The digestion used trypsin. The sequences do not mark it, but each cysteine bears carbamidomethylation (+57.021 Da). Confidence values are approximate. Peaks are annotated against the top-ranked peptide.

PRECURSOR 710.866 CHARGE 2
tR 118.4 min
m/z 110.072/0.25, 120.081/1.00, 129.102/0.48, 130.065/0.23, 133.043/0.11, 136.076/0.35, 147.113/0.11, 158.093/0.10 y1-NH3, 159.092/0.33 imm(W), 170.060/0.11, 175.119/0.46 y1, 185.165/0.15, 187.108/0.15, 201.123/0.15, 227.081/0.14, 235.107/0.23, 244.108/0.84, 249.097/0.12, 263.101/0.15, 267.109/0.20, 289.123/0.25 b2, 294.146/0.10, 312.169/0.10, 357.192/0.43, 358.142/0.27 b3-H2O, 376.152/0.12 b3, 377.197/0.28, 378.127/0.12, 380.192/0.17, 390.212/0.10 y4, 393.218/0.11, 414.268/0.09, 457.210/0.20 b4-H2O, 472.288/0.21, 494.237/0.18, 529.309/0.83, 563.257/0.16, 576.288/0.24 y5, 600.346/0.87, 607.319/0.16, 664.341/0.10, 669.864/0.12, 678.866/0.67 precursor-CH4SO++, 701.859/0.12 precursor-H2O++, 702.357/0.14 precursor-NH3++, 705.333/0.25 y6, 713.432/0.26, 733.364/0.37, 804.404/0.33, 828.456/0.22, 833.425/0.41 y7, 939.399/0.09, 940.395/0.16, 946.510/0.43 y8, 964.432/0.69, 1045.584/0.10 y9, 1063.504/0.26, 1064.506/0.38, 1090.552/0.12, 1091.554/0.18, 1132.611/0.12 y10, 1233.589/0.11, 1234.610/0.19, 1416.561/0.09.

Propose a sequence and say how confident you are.
[Formyl]-IM[Oxidation]SVIKEWGTGR 85%

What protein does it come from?
Sarcoplasmic/endoplasmic reticulum calcium ATPase 1 (Atp2a1, Q8R429), residues 545 to 556.

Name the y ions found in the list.
y1, y4, y5, y6, y7, y8, y9 and y10.